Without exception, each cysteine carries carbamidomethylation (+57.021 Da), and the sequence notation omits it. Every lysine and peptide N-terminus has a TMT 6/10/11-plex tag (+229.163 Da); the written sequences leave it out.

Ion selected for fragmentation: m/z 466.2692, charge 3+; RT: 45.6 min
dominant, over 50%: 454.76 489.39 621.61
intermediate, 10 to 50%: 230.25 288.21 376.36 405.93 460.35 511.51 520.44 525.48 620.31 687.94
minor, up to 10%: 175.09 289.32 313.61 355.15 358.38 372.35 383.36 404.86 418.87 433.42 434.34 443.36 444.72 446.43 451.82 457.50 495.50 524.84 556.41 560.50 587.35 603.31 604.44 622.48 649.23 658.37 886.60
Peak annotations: y1 = 376.36; y2 = 489.39; y5^2 = 451.82; y6^2 = 520.44; b3 = 658.37; b5^2 = 454.76; b6^2 or y6-H2O^2 = 511.51; parent-H2O^3 = 460.35
Rank 1: QHYIDLK with a sodium ion in place of a proton (+21.982 Da); the site is not settled
Assignment confidence: probable
Alternatives: none

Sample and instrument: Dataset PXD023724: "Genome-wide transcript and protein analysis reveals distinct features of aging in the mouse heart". This one is from Mus musculus. The sample: strain: Diversity Outbred; material: heart; mixed in run: 10 mice of ages 6, 12 and 18 months, both sexes. The digestion used trypsin. Spectra from Orbitrap Fusion, fragmentation method CID. Fragment tolerance: 0.5 m/z.